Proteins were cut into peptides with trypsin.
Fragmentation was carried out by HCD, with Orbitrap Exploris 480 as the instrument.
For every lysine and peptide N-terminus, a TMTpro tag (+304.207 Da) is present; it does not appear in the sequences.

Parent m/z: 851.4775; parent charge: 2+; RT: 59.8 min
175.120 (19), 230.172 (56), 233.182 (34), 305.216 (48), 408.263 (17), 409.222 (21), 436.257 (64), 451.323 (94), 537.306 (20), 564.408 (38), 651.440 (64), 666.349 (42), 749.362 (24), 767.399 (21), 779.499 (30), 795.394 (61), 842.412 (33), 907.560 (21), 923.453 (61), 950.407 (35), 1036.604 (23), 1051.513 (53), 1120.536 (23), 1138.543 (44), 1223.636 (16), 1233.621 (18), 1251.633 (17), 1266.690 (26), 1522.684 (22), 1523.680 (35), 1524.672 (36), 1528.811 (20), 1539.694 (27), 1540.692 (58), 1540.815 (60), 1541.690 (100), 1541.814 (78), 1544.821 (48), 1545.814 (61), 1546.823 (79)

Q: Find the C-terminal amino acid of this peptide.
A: Lysine [K].

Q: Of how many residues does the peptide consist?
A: The peptide has 9 residues.

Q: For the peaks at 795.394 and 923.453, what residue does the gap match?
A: gap=128.059; residue=glutamine (Q); residue mass=128.059

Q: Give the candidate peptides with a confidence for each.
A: MTEEQQSLK (confidence 0.99)

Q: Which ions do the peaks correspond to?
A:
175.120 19 unknown
230.172 56 unknown
233.182 34 unknown
305.216 48 cleaved tag
408.263 17 a1
409.222 21 unknown
436.257 64 b1
451.323 94 y1
537.306 20 b2
564.408 38 y2
651.440 64 y3
666.349 42 b3
749.362 24 unknown
767.399 21 a4
779.499 30 y4
795.394 61 b4
842.412 33 unknown
907.560 21 y5
923.453 61 b5
950.407 35 unknown
1036.604 23 y6
1051.513 53 b6
1120.536 23 b7-H2O
1138.543 44 b7
1223.636 16 a8
1233.621 18 b8-H2O
1251.633 17 b8
1266.690 26 y8
1522.684 22 unknown
1523.680 35 unknown
1524.672 36 unknown
1528.811 20 unknown
1539.694 27 unknown
1540.692 58 unknown
1540.815 60 unknown
1541.690 100 unknown
1541.814 78 unknown
1544.821 48 unknown
1545.814 61 unknown
1546.823 79 unknown